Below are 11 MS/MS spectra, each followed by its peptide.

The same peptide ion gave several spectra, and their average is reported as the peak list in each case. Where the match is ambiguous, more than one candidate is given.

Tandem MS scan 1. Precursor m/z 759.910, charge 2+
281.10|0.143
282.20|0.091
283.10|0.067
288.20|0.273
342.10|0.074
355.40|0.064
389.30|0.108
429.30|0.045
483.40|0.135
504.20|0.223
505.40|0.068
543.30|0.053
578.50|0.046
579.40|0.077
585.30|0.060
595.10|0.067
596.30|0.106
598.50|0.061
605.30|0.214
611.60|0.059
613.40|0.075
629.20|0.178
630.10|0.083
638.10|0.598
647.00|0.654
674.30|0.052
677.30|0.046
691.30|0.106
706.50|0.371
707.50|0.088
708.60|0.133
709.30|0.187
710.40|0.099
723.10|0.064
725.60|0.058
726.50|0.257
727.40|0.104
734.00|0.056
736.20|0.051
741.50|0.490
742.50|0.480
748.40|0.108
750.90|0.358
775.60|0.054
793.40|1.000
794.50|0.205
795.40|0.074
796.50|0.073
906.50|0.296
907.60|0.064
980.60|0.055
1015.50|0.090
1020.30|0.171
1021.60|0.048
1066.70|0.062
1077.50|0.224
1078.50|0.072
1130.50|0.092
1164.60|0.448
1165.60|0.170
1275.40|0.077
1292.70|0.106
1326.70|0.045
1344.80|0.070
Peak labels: 288.20 = y2+ | 389.30 = y3+ | 504.20 = y4+ | 605.30 = y5+ | 706.50 = y6+ | 793.40 = y7+ | 906.50 = y8+ | 1020.30 = y9+ | 1077.50 = y10+ | 1164.60 = y11+ | 1292.70 = y12+ | 647.00 = y12++ | 355.40 = b3+ | 613.40 = b6+ | 726.50 = b7+ | 1015.50 = b10+ | 1130.50 = b11+ | 1344.80 = b13+ | 638.10 = y12-H2O++ | 596.30 = b6-NH3+ | 708.60 = b7-H2O+ | 709.30 = b7-NH3+ | 1326.70 = b13-H2O+ | 585.30 = a6+ | 750.90 = p-H2O++ | 505.40 = y4+ iso1 | 707.50 = y6+ iso1 | 710.40 = b7-NH3+ iso1 | 727.40 = b7+ iso1 | 794.50 = y7+ iso1 | 907.60 = y8+ iso1 | 1078.50 = y10+ iso1 | 1165.60 = y11+ iso1
Peptide candidates:
* LIQSGNLSTTDTIR (prob. 99%)
Intensity explained: 69% | Protein's organism: Schizosaccharomyces pombe | Residues the ladder does not order: none

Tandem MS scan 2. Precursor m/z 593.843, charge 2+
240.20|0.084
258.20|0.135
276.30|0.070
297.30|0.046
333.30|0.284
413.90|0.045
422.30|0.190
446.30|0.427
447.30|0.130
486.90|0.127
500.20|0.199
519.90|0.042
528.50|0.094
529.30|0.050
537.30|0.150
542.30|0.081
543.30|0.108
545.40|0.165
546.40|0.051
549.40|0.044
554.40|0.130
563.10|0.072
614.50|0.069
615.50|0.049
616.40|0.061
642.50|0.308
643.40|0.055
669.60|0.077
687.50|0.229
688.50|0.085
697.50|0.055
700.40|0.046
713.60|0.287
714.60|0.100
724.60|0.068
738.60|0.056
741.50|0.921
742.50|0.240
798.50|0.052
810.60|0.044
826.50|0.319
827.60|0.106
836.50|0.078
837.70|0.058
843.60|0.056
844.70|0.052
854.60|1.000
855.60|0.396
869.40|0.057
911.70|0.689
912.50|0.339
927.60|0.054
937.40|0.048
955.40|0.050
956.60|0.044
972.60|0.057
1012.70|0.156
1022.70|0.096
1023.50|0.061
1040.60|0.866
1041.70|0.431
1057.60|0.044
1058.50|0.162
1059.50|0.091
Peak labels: 276.30 = y2+ | 333.30 = y3+ | 446.30 = y4+ | 545.40 = y5+ | 616.40 = y6+ | 687.50 = y7+ | 843.60 = y8+ | 422.30 = y8++ | 972.60 = y9+ | 486.90 = y9++ | 537.30 = y10++ | 642.50 = b6+ | 741.50 = b7+ | 854.60 = b8+ | 911.70 = b9+ | 1040.60 = b10+ | 258.20 = y2-H2O+ | 554.40 = b5-NH3+ | 724.60 = b7-NH3+ | 836.50 = b8-H2O+ | 1022.70 = b10-H2O+ | 614.50 = a6+ | 1012.70 = a10+ | 528.50 = y10-H2O++ or y5-NH3+ | 447.30 = y4+ iso1 | 546.40 = y5+ iso1 | 643.40 = b6+ iso1 | 688.50 = y7+ iso1 | 742.50 = b7+ iso1 | 855.60 = b8+ iso1 | 1041.70 = b10+ iso1
Peptide candidates:
* LTERAAVLGEK (prob. 99%)
Intensity explained: 72% | Protein's organism: Schizosaccharomyces pombe | Residues the ladder does not order: none

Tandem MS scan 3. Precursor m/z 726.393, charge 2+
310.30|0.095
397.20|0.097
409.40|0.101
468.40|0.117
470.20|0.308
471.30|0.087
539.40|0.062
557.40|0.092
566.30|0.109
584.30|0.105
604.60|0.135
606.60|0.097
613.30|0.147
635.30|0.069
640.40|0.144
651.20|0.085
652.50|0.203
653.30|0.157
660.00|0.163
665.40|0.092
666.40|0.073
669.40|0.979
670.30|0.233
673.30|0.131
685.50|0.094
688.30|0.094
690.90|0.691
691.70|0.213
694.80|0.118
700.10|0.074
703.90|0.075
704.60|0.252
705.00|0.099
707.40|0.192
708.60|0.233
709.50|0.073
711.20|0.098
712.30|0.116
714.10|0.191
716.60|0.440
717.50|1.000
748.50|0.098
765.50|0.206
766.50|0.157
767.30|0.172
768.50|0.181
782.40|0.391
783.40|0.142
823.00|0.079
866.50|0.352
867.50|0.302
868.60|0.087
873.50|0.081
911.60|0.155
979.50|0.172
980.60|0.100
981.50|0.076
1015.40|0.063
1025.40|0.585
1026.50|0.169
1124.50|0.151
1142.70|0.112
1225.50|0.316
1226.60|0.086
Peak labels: 669.40 = y5+ | 782.40 = y6+ | 1025.40 = y8+ | 1124.50 = y9+ | 1225.50 = y10+ | 613.30 = y10++ | 651.20 = y5-H2O+ | 717.50 = p-H2O++ | 1026.50 = y8+ iso1 | 1226.60 = y10+ iso1
Peptide candidates:
* LLTVNELPDFYK (prob. 99%)
Intensity explained: 32% | Protein's organism: Schizosaccharomyces pombe | Residues the ladder does not order: N5-E6, P8-K12

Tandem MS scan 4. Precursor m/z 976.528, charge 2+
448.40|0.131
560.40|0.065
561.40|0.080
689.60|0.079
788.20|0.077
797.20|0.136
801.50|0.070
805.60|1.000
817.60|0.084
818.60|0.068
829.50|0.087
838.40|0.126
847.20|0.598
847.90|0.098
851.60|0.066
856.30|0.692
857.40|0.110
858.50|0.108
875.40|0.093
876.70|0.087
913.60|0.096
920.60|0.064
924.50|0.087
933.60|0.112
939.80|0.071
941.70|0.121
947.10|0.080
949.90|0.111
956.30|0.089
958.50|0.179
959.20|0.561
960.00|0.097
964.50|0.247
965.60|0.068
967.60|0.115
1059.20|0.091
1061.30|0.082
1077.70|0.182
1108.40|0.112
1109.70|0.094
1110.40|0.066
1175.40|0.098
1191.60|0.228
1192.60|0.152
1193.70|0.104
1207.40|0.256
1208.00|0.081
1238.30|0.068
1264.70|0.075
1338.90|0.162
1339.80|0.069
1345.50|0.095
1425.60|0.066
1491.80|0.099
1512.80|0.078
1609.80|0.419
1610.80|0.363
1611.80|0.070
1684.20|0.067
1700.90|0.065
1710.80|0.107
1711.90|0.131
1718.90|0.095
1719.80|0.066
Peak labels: 448.40 = y4+ | 561.40 = y5+ | 689.60 = y6+ | 817.60 = y7+ | 964.50 = y8+ | 1077.70 = y9+ | 1191.60 = y10+ | 1338.90 = y11+ | 1425.60 = y12+ | 1512.80 = y13+ | 1609.80 = y14+ | 805.60 = y14++ | 1710.80 = y15+ | 856.30 = y15++ | 875.40 = b8+ | 1718.90 = b15+ | 847.20 = y15-H2O++ | 1700.90 = b15-H2O+ | 967.60 = p-H2O++ | 965.60 = y8+ iso1 | 1192.60 = y10+ iso1 | 1339.80 = y11+ iso1 | 1610.80 = y14+ iso1 | 1711.90 = y15+ iso1 | 1719.80 = b15+ iso1
Peptide candidates:
* LQTPSSFNLFQQLTISK (prob. 99%)
Intensity explained: 56% | Protein's organism: Schizosaccharomyces pombe | Residues the ladder does not order: L1-Q2, T14-I15, S16-K17

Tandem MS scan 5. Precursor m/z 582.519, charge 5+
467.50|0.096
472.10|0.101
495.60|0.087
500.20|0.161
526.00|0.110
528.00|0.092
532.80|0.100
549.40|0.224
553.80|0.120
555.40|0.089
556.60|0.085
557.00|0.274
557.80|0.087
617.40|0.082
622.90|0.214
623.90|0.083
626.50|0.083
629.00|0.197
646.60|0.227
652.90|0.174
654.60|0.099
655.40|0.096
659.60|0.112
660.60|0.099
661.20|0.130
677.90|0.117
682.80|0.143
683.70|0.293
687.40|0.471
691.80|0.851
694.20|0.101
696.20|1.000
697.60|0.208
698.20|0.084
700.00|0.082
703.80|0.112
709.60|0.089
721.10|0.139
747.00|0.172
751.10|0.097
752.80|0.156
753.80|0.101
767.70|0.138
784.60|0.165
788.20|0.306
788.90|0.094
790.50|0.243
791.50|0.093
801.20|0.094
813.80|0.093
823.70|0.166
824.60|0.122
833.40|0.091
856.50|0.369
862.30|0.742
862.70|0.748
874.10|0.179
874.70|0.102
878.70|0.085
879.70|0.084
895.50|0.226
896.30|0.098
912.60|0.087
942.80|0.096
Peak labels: 788.20 = y14++ | 874.10 = y16++ | 942.80 = y17++ | 862.30 = y23+++ | 912.60 = b8+ | 696.20 = b13++ | 687.40 = b13-H2O++
Peptide candidates:
* KPVSELEELHTAGNVNLSARRALFEK (prob. 99%)
Intensity explained: 24% | Protein's organism: Schizosaccharomyces pombe | Residues the ladder does not order: K1-V3, S4-E8, T11-A12, N14-K26

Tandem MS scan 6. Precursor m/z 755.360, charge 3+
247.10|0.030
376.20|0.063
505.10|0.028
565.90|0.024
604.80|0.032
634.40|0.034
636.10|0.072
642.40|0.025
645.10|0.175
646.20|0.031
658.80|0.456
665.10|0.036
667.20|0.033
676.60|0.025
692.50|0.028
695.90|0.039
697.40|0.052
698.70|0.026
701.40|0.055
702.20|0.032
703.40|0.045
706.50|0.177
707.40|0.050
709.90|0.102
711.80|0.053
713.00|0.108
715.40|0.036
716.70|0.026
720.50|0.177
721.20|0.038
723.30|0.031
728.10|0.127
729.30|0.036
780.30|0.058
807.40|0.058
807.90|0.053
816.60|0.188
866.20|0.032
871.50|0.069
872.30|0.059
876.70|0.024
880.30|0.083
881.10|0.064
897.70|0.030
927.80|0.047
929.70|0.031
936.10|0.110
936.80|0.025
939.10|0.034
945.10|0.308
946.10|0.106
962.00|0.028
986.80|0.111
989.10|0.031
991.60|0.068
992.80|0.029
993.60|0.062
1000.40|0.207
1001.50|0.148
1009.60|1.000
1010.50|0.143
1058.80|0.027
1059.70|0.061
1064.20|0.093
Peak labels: 706.50 = y6+ | 993.60 = y8+ | 565.90 = y9++ | 645.10 = y11++ | 701.40 = y12++ | 816.60 = y14++ | 880.30 = y15++ | 945.10 = y16++ | 1009.60 = y17++ | 247.10 = b2+ | 376.20 = b3+ | 989.10 = b17++ | 936.10 = y16-H2O++ | 720.50 = b12-H2O++ | 707.40 = y6+ iso1
Peptide candidates:
* M[Oxidation]VEEQETLGTHWTPSSFIR (prob. 99%)
Intensity explained: 45% | Protein's organism: Schizosaccharomyces pombe | Residues the ladder does not order: M1-V2, E6-T7, G9-T10, W12-T13, P14-F17, I18-R19

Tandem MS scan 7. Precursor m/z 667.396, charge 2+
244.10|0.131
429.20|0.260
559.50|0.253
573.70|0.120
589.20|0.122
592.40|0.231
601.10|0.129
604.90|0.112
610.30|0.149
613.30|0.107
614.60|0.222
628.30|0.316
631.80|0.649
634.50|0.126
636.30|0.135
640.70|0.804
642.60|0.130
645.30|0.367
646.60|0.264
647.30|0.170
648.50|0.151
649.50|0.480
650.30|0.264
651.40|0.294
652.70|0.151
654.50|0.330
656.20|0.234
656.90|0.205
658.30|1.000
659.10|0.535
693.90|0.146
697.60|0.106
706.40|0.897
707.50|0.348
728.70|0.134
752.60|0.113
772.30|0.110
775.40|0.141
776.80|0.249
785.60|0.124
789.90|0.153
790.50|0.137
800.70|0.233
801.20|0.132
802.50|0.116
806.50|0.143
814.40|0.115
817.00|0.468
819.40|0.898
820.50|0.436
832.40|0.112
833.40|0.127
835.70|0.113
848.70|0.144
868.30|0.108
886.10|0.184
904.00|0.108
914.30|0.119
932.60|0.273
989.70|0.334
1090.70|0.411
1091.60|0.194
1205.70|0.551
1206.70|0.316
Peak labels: 559.50 = y5+ | 706.40 = y6+ | 819.40 = y7+ | 932.60 = y8+ | 989.70 = y9+ | 1090.70 = y10+ | 1205.70 = y11+ | 244.10 = b2+ | 628.30 = b6+ | 775.40 = b7+ | 802.50 = y7-NH3+ | 610.30 = b6-H2O+ | 658.30 = p-H2O++ | 707.50 = y6+ iso1 | 820.50 = y7+ iso1 | 1091.60 = y10+ iso1 | 1206.70 = y11+ iso1
Peptide candidates:
* KDTGLIFSALLR (prob. 99%)
Intensity explained: 40% | Protein's organism: Schizosaccharomyces pombe | Residues the ladder does not order: S8-R12

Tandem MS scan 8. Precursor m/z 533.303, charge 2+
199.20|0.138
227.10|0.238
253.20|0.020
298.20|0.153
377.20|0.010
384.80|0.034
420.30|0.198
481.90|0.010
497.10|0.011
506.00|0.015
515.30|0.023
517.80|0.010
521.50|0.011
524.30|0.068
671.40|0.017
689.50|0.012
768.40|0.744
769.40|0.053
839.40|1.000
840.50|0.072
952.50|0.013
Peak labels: 768.40 = y6+ | 384.80 = y6++ | 839.40 = y7+ | 420.30 = y7++ | 227.10 = b2+ | 298.20 = b3+ | 199.20 = a2+ | 769.40 = y6+ iso1 | 840.50 = y7+ iso1
Peptide candidates:
* LLAPFFTEK (prob. 99%)
Intensity explained: 92% | Protein's organism: Schizosaccharomyces pombe | Residues the ladder does not order: P4-K9

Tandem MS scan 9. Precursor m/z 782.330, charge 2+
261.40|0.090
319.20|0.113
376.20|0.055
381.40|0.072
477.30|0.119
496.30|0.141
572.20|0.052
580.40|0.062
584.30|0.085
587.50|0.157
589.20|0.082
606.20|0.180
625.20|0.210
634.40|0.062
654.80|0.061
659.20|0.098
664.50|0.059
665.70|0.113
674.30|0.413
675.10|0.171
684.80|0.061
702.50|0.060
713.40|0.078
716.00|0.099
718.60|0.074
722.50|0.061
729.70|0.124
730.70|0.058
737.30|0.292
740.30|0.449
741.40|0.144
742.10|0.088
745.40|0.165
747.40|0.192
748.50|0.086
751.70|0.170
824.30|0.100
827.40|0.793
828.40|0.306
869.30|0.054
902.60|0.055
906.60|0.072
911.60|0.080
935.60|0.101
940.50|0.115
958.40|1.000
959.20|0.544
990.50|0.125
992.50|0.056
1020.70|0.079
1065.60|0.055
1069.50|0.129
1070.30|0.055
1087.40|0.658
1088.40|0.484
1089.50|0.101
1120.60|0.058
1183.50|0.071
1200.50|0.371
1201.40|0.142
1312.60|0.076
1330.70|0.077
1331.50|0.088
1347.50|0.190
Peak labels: 381.40 = y3+ | 496.30 = y4+ | 625.20 = y5+ | 740.30 = y6+ | 827.40 = y7+ | 958.40 = y8+ | 1087.40 = y9+ | 1200.50 = y10+ | 1347.50 = y11+ | 674.30 = y11++ | 477.30 = b4+ | 606.20 = b5+ | 737.30 = b6+ | 824.30 = b7+ | 1069.50 = y9-H2O+ | 1312.60 = b11-H2O+ | 741.40 = y6+ iso1 | 828.40 = y7+ iso1 | 1088.40 = y9+ iso1 | 1201.40 = y10+ iso1
Peptide candidates:
* SEFLEMSDEDFSK (prob. 99%)
Intensity explained: 59% | Protein's organism: Schizosaccharomyces pombe | Residues the ladder does not order: S1-E2, F11-K13

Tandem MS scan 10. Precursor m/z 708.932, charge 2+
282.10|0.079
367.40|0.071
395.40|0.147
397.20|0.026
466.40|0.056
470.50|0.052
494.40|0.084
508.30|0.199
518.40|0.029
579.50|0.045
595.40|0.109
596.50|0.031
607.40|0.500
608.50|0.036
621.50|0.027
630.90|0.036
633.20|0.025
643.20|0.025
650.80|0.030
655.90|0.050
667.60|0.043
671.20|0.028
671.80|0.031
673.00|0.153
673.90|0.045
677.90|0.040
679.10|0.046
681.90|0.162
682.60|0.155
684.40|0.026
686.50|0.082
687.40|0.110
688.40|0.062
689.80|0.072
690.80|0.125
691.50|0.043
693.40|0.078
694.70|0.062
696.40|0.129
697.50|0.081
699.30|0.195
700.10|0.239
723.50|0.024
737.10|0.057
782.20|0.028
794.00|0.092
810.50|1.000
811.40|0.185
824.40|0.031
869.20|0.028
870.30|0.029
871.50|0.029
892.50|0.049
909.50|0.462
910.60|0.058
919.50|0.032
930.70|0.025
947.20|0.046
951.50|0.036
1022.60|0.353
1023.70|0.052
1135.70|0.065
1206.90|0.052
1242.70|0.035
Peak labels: 810.50 = y7+ | 909.50 = y8+ | 1022.60 = y9+ | 1135.70 = y10+ | 282.10 = b3+ | 395.40 = b4+ | 508.30 = b5+ | 607.40 = b6+ | 1242.70 = b12+ | 696.40 = y6-NH3+ | 892.50 = y8-NH3+ | 686.50 = b7-H2O+ | 687.40 = b7-NH3+ | 700.10 = p-H2O++ | 608.50 = b6+ iso1 | 688.40 = b7-NH3+ iso1 | 811.40 = y7+ iso1 | 910.60 = y8+ iso1 | 1023.70 = y9+ iso1
Peptide candidates:
* PLAIIVPNEPVVR (prob. 99%)
Intensity explained: 60% | Protein's organism: Schizosaccharomyces pombe | Residues the ladder does not order: P1-A3, P7-V12

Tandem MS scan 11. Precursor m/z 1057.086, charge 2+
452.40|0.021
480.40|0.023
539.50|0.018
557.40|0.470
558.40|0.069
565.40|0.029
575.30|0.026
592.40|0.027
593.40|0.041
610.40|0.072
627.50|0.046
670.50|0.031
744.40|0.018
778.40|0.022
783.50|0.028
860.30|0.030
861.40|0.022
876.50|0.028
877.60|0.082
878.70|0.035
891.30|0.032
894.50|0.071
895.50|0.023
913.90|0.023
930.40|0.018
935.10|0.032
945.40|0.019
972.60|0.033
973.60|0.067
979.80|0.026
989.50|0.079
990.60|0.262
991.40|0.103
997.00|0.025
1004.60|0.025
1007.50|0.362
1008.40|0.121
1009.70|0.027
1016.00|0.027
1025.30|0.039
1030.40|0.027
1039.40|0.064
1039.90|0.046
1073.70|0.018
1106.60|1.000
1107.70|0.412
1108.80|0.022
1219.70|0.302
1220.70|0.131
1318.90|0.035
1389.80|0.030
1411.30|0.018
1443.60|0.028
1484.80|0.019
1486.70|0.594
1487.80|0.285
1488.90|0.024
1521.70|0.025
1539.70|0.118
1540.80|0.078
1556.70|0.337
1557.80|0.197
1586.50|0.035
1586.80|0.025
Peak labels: 557.40 = y5+ | 670.50 = y6+ | 783.50 = y7+ | 1009.70 = y9+ | 1106.60 = y10+ | 1219.70 = y11+ | 1318.90 = y12+ | 1389.80 = y13+ | 1486.70 = y14+ | 1007.50 = b10+ | 1443.60 = b14+ | 1556.70 = b15+ | 778.40 = b8-NH3+ | 876.50 = b9-H2O+ | 877.60 = b9-NH3+ | 989.50 = b10-H2O+ | 990.60 = b10-NH3+ | 1539.70 = b15-NH3+ | 558.40 = y5+ iso1 | 878.70 = b9-NH3+ iso1 | 991.40 = b10-NH3+ iso1 | 1008.40 = b10+ iso1 | 1107.70 = y10+ iso1 | 1220.70 = y11+ iso1 | 1487.80 = y14+ iso1 | 1540.80 = b15-NH3+ iso1 | 1557.80 = b15+ iso1
Peptide candidates:
* LNGNEVPAVLPPELIPPSTR (prob. 90%)
Intensity explained: 82% | Protein's organism: Schizosaccharomyces pombe | Residues the ladder does not order: L1-V6, P12-E13, P16-R20

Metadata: The sample derives from Schizosaccharomyces pombe. Peptides were fragmented with CID. Fragment masses are of low resolution, good to about 0.5 m/z.